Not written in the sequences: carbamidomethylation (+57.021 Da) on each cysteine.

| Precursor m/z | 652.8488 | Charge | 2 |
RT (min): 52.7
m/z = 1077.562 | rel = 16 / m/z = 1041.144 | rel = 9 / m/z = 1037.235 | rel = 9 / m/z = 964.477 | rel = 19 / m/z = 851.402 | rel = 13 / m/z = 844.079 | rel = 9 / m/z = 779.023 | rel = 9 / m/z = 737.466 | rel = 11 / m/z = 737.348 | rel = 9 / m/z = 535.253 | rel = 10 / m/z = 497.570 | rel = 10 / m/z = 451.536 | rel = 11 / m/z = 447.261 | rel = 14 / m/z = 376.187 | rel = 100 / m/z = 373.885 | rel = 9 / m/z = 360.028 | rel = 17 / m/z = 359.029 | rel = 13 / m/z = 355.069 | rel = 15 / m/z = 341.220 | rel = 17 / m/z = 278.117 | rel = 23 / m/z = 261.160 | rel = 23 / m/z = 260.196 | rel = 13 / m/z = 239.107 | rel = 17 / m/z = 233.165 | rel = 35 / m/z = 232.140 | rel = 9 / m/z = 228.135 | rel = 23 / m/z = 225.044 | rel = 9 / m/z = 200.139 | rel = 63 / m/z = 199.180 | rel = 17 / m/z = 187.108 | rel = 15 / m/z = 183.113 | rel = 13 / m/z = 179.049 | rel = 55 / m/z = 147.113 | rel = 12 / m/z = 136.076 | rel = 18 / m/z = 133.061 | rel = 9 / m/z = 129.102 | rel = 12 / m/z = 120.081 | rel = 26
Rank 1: NLLLNTTCDLK
Assignment confidence: 0.50
Alternatives: NLLINTTCDLK (0.50)
Mass alone cannot separate the I and L versions.
Observed mass: 1303.683 Da
Peak assignments for the first candidate: {"y1": 147.113, "y2": 260.196, "y4": 535.253, "y6": 737.348, "y7": 851.402, "y8": 964.477, "y9": 1077.562, "b2": 228.135, "b3": 341.220, "y1-18": 129.102, "a2": 200.139}

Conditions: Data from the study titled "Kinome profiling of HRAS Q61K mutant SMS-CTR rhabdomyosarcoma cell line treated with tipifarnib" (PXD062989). Species of origin: Homo sapiens. Sample conditions: strain: SMS-CTR; material: rhabdomyosarcoma cell line; genotype: HRAS Q61K mutant; extract: multiplexed kinase inhibitor bead enrichment. The sample was digested using trypsin. Instrument = Q Exactive HF; fragmentation = HCD.